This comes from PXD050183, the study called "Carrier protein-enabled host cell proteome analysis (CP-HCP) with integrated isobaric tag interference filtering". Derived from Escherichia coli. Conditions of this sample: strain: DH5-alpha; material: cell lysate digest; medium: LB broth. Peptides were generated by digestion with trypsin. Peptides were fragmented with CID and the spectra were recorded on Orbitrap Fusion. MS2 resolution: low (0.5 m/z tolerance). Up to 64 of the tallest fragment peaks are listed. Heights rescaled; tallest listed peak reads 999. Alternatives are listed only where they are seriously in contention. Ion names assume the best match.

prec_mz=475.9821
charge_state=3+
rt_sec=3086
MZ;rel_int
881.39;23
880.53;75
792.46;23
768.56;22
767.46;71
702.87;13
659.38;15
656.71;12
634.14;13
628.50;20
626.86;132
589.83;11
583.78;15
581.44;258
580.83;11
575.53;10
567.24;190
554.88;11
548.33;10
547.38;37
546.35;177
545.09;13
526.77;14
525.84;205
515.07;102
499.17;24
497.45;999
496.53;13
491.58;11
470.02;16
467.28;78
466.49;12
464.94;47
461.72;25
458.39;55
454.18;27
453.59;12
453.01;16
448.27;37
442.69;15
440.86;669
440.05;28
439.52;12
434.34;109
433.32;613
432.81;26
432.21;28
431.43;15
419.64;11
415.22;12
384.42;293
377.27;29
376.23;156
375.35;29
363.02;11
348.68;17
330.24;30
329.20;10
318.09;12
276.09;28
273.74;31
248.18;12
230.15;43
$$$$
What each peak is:
y1	376.23
y2	433.32
y3	546.35
y3^2	273.74
y4^2	330.24
b6	767.46
b6^2	384.42
b7	880.53
b7^2	440.86
b8^2	497.45
b9^2	525.84
b6-18^2	375.35
y1 isotope	377.27
y2 isotope	434.34
y3 isotope	547.38
b6 isotope	768.56
b7 isotope	881.39
Ranking:
#1 (tmt)-GPIAQALIGK(tmt), probability 0.99
Precursor error: +8.7 ppm | Share of listed intensity explained: 70% | From protein: Enolase (eno, P0A6Q1) | Protein positions: 73-82 | Taxon: Escherichia coli | Precursor neutral mass: 1424.924 Da